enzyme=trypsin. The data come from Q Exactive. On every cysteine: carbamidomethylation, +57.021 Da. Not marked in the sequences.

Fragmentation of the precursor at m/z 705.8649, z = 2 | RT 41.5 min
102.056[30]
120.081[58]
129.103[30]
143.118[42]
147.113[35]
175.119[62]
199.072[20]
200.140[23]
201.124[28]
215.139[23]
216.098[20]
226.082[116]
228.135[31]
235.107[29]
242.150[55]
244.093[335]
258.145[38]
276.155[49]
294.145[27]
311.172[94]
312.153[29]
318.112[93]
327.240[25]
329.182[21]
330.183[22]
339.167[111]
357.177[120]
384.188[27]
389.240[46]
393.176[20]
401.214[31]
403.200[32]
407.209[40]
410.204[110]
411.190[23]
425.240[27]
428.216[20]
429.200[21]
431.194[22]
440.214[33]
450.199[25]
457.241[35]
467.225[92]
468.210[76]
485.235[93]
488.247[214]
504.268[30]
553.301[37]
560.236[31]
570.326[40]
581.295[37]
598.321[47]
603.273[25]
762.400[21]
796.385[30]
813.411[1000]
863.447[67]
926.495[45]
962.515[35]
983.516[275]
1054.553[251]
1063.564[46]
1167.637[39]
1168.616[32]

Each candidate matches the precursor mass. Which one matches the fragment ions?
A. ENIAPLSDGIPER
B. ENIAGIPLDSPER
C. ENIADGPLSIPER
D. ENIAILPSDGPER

Selected: B, ENIAGIPLDSPER.

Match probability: 99%
Matched peaks: 175.119 (y1), 401.214 (y3), 488.247 (y4), 603.273 (y5), 813.411 (y7), 407.209 (y7++), 926.495 (y8), 983.516 (y9), 1054.553 (y10), 1167.637 (y11), 244.093 (b2), 357.177 (b3), 428.216 (b4), 485.235 (b5), 598.321 (b6), 384.188 (y3-NH3), 796.385 (y7-NH3), 226.082 (b2-H2O), 339.167 (b3-H2O), 410.204 (b4-H2O), 411.190 (b4-NH3), 467.225 (b5-H2O), 468.210 (b5-NH3), 581.295 (b6-NH3), 102.056 (a1), 216.098 (a2), 329.182 (a3), 457.241 (a5), 570.326 (a6), 200.140 (int NI-CO), 228.135 (int NI), 242.150 (int IAG)